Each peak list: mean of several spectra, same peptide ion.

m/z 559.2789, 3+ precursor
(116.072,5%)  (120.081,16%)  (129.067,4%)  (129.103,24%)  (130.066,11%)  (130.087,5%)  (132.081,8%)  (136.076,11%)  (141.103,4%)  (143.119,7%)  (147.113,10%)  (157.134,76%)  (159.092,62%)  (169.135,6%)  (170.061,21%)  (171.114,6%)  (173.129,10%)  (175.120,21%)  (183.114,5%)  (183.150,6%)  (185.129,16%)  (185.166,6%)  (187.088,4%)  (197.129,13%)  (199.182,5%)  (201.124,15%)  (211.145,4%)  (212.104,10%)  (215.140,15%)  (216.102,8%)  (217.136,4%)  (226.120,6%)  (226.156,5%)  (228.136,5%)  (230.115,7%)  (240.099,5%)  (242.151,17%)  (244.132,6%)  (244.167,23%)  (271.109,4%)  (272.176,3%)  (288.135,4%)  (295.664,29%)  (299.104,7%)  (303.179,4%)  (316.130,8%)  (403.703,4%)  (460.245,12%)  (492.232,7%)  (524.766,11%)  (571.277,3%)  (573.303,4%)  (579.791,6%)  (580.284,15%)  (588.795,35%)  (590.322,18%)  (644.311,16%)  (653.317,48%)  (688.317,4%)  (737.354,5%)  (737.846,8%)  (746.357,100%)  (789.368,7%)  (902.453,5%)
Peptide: AIWEQELTDMRQR 99%
PTMs: none
Formula: C71H114N22O23S
Monoisotopic mass: 1674.8148 Da
Backbone bonds with an ion: 9 of 12
From protein: Aspartate aminotransferase (aspC, P00509)
Taxon: Escherichia coli
Assignments:
175.12	y1
303.18	y2
590.32	y4
295.66	y4²⁺
403.70	y6²⁺
460.25	y7²⁺
524.77	y8²⁺
588.80	y9²⁺
653.32	y10²⁺
746.36	y11²⁺
185.13	b2
688.32	y5-NH3
789.37	y6-NH3
902.45	y7-NH3
579.79	y9-H2O²⁺
580.28	y9-NH3²⁺
644.31	y10-H2O²⁺
737.35	y11-H2O²⁺
737.85	y11-NH3²⁺
157.13	a2
197.13	internal-LT-H2O
215.14	internal-LT
288.14	internal-WE-CO
316.13	internal-WE
159.09	immonium W

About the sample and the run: Species of origin: Escherichia coli. Method used for fragmentation: HCD.